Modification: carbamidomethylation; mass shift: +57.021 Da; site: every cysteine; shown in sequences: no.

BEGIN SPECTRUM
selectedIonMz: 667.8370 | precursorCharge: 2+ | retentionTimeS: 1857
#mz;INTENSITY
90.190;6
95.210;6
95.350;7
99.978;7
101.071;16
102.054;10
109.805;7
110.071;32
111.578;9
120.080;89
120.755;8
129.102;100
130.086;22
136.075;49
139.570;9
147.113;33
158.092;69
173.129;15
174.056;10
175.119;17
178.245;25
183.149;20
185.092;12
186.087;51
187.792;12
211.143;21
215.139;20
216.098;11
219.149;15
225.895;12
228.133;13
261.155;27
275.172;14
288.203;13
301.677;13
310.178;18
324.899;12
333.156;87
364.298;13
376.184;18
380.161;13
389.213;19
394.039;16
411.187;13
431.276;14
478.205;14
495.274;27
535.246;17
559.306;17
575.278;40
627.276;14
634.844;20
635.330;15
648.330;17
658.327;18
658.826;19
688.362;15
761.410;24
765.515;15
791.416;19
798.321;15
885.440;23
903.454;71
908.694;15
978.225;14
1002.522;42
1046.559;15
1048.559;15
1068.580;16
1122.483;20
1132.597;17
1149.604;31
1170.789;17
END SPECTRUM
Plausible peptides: {"NAFVNTIGENAGK": 0.99}
Calculated monoisotopic mass: 1333.6626 Da
Mass error: -2.4 ppm
Share of listed intensity explained: 42%
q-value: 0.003
Precursor neutral mass: 1333.659 Da
Cleavage: one end was not made by the enzyme
Residues whose order the peaks leave open: N1-A2, N5-T6, G8-E9, A11-G12
Fragment matches: 102.054 -> imm E | 120.080 -> imm F | 129.102 -> y1-H2O | 130.086 -> y1-NH3 | 147.113 -> y1 | 158.092 -> a2 | 186.087 -> b2 | 275.172 -> y3 | 333.156 -> b3 | 389.213 -> y4 | 575.278 -> y6 | 688.362 -> y7 | 885.440 -> y9-H2O | 903.454 -> y9 | 1002.522 -> y10

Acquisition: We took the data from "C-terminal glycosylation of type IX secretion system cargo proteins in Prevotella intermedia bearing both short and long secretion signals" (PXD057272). In terms of species, the sample is from Prevotella intermedia ATCC 25611 = DSM 20706. The study characterises C-terminal glycosylation and signal cleavage of type IX secretion system cargo proteins in Prevotella intermedia, which carry short or long C-terminal signal domains. Membrane and outer membrane vesicle fractions were partially deglycosylated, separated by SDS-PAGE into gel segments and analysed by LC-MS/MS; culture fluid proteins below 10 kDa were analysed to locate cleavage sites. Sample conditions: strain: ATCC 25611; medium: brain-heart infusion and tryptic soy broth with hemin, vitamin K and cysteine; time: 24 h growth. The peptides come from proteins digested with trypsin. Spectra were acquired on Orbitrap Fusion Lumos.